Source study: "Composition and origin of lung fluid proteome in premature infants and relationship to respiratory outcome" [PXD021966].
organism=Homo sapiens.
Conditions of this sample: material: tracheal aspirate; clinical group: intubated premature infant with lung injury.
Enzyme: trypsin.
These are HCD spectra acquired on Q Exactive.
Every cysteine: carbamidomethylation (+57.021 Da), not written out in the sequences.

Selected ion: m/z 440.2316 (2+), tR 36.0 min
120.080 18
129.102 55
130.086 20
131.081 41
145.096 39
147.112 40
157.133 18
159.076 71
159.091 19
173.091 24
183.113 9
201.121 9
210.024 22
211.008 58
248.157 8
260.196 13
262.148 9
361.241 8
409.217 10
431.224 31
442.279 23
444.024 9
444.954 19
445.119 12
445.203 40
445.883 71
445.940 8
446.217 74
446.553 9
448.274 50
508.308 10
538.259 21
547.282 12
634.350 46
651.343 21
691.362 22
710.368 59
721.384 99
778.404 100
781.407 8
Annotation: y1 = 147.112, y2 = 260.196, y3 = 361.241, y4 = 448.274, y5 = 634.350, y6 = 721.384, y7 = 778.404, b2 = 159.076, y1-H2O = 129.102, y1-NH3 = 130.086, a2 = 131.081, p-H2O++ = 431.224, immonium W = 159.091
Suggested sequence: TGSWSTLK
Estimated probability: 99%
Competing matches: none close
Modifications: none
Formula: C39H62N10O13
Calculated monoisotopic mass: 878.4498 Da
Mass error: -1.3 ppm
Backbone bonds with an ion: 7 of 7
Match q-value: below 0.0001
Taxon: Homo sapiens
Specificity: one end was not made by the enzyme
Order taken from the database: none